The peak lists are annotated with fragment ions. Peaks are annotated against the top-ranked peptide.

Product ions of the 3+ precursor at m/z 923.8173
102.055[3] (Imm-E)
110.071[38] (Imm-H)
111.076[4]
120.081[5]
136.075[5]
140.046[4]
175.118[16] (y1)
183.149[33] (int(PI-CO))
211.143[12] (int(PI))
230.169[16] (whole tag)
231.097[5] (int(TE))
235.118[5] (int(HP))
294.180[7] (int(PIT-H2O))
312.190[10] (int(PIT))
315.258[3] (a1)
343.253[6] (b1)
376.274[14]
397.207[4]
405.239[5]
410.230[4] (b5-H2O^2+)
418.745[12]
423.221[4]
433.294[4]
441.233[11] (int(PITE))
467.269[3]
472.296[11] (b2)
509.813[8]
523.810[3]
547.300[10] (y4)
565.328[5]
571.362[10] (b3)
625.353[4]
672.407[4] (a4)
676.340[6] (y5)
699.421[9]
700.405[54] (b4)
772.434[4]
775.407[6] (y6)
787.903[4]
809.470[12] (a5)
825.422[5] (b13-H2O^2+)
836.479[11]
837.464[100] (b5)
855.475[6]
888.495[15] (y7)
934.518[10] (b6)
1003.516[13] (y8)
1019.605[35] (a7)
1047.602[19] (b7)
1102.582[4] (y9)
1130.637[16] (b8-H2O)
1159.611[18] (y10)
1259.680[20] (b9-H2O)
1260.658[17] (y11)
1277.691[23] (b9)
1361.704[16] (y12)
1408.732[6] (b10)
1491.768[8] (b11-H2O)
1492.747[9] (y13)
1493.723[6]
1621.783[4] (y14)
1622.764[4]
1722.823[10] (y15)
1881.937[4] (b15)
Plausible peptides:
#1 [+229.1629]-LQ[+0.9840]VEHPITEMTTGVDIVEQMIR, probability 99%
Molecular formula: C117[13C]4H202N29[15N]O39S2 | Calculated monoisotopic mass: 2768.4291 Da | Bond coverage: 19 of 21 | Protein match: Propionyl-CoA carboxylase alpha chain, mitochondrial (NEMVEDRAFT_v1g171935, A7SLP5) | Species: Nematostella vectensis | Observed mass: 2768.430 Da | Residues whose order the peaks leave open: Q19-I21

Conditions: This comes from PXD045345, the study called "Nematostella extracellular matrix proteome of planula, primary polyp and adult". organism=Nematostella vectensis. The sample: material: decellularized mesoglea (extracellular matrix). Proteolysis was carried out with trypsin. Spectrometer: Q Exactive.